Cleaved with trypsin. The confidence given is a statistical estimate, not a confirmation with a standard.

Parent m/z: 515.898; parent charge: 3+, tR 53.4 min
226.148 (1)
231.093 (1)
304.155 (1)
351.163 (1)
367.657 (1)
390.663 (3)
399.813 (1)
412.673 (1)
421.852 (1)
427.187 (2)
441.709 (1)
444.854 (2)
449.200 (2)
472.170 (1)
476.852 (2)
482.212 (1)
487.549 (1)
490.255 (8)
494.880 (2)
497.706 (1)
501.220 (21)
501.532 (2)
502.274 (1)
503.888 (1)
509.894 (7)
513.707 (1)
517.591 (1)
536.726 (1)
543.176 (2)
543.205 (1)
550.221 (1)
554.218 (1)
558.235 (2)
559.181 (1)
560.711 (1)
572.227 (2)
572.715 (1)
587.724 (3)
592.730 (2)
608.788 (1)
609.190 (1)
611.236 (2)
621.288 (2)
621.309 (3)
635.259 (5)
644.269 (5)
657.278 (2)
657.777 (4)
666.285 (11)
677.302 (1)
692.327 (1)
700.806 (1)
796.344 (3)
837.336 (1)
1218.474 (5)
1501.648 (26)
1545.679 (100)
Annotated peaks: y4 = 490.255 | y5 +M = 621.309 | y10 = 1218.474 | y11(2+) +L = 666.285 | y9-H2O(2+) = 550.221 | y11-H2O(2+) = 657.278 | y11-NH3(2+) = 657.777 | precursor-H2O(3+) = 509.894
Candidate: TILTMPETMSVER with a calcium ion in place of two protons (+37.947 Da) (unlocalised)
Reliability: 35%